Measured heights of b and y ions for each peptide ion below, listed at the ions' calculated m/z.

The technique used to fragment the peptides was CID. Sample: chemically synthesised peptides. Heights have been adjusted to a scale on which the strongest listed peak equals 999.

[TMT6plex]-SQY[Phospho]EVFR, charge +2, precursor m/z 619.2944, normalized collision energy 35
```
[175.119]=100 y1
[317.202]=150 b1
[322.187]=370 y2
[421.256]=629 y3
[445.261]=110 b2
[550.298]=50 y4
[688.290]=110 b3
[793.328]=110 y5
[817.333]=819 b4
[916.401]=999 b5
[921.387]=60 y6
[1063.470]=709 b6
```

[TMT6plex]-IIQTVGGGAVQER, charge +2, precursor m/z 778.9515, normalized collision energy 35
```
[304.162]=20 y2
[343.254]=579 b1
[432.220]=60 y3
[456.338]=440 b2
[531.289]=50 y4
[584.397]=440 b3
[602.326]=60 y5
[659.347]=80 y6
[685.445]=430 b4
[716.369]=170 y7
[773.390]=310 y8
[784.513]=130 b5
[841.534]=140 b6
[872.458]=370 y9
[898.556]=90 b7
[955.577]=120 b8
[973.506]=569 y10
[1026.615]=240 b9
[1101.565]=609 y11
[1125.683]=220 b10
[1214.649]=999 y12
[1253.741]=80 b11
[1382.784]=200 b12
```

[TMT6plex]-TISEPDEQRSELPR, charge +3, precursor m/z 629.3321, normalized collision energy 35
```
[272.172]=70 y2
[331.218]=50 b1
[379.218]=20 y6^2+
[385.256]=190 y3
[443.249]=709 y7^2+
[507.770]=999 y8^2+
[514.298]=30 y4
[531.334]=100 b3
[565.282]=30 y9^2+
[601.330]=170 y5
[613.810]=769 y10^2+
[643.333]=50 b9^2+
[660.377]=559 b4
[678.331]=30 y11^2+
[686.849]=30 b10^2+
[721.847]=70 y12^2+
[751.370]=410 b11^2+
[757.432]=10 y6
[778.389]=100 y13^2+
[807.912]=250 b12^2+
[856.439]=120 b13^2+
[872.456]=500 b6
[1001.499]=170 b7
[1014.533]=10 y8
[1129.560]=10 y9
```